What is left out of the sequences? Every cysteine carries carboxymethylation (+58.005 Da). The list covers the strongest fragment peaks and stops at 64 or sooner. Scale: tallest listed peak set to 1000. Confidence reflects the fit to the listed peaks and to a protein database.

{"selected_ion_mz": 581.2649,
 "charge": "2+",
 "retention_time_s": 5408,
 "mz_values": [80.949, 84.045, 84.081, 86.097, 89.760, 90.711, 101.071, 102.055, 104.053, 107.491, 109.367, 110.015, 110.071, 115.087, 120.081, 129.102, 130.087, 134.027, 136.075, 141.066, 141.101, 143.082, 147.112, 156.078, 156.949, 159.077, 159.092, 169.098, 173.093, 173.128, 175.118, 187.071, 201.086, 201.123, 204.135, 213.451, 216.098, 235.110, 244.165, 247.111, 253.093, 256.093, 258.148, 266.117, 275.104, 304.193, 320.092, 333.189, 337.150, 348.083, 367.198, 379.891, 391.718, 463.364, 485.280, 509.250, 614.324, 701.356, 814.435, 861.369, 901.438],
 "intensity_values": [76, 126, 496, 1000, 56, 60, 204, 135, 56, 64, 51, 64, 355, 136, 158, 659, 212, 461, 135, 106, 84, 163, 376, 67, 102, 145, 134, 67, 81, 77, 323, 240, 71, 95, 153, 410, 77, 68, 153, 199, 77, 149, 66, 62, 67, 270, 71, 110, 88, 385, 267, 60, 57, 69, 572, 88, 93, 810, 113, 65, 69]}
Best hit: ADCISEPVNR, 99%
PTMs: only the fixed ones | Calculated mass: 1160.5132 Da | Precursor mass error: +1.8 ppm | Matched intensity: 36% | Backbone bonds with an ion: 6 of 9 | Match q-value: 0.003 | From protein: Glycerol-3-phosphate dehydrogenase (GPD2, U3DE23) | Location: 43-52 | Organism: Callithrix jacchus | Neutral mass: 1160.515 Da | Termini: one end was not made by the enzyme | Order not shown by the fragments: A1-D2, P7-N9
Peaks accounted for: 84.045 is imm(E-H2O); 86.097 is imm(L/I); 102.055 is imm(E); 159.077 is a2; 175.118 is y1; 187.071 is b2; 320.092 is a3; 348.083 is b3; 485.280 is y4; 614.324 is y5; 701.356 is y6; 814.435 is y7

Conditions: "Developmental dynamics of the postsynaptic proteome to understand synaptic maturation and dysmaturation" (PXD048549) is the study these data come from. Organisms in this study: Callithrix jacchus and Mus musculus. Sample conditions: health: normal; time: adult; extract: postsynaptic density fraction. enzyme=trypsin. The spectra come from Q Exactive HF-X, and fragmentation was by HCD.